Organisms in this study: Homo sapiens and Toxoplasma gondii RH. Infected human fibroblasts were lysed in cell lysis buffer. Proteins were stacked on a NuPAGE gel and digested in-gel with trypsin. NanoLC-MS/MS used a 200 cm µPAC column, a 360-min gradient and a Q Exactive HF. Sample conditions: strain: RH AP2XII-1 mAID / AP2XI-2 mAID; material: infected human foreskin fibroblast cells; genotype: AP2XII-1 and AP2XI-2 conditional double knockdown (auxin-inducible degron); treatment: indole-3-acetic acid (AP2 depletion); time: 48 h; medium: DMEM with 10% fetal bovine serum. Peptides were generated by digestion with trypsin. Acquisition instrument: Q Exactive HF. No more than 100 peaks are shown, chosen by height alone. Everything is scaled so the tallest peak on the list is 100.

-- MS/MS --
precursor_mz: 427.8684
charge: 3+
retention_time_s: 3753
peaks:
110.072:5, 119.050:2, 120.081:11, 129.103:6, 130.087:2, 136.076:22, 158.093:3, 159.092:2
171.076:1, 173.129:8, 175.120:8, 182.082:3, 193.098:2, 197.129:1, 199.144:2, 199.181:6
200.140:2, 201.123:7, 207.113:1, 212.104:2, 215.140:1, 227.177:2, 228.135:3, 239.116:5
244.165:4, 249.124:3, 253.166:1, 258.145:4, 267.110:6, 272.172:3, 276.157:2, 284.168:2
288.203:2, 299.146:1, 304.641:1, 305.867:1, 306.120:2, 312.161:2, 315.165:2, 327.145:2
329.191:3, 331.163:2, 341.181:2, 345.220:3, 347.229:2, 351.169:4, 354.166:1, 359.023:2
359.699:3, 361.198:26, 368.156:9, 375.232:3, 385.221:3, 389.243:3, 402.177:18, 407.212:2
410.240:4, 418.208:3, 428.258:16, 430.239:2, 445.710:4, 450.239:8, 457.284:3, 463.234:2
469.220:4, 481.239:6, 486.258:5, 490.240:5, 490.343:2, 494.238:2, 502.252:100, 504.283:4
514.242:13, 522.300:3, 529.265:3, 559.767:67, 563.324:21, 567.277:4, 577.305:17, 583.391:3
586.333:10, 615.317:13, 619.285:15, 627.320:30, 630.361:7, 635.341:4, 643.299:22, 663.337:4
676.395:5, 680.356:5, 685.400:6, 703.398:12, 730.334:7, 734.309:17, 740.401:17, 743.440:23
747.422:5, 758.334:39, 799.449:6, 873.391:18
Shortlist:
1. YDLRDEEWR - 0.99
Modified residues: none | Precursor error: +3.7 ppm | Backbone bonds with an ion: 8 of 8 | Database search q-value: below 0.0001 | Species: Toxoplasma gondii | Measured neutral mass: 1280.583 Da | Residues the ladder does not order: none
Fragment annotation:
175.120 y1 +R
361.198 y2 +W
490.240 y3 +E
619.285 y4 +E
734.309 y5 +D
445.710 y6(2+) +R
502.252 y7(2+) +L
559.767 y8(2+) +D
158.093 y1-17
873.391 y6-17
385.221 int. DLR
136.076 Y immonium
159.092 W immonium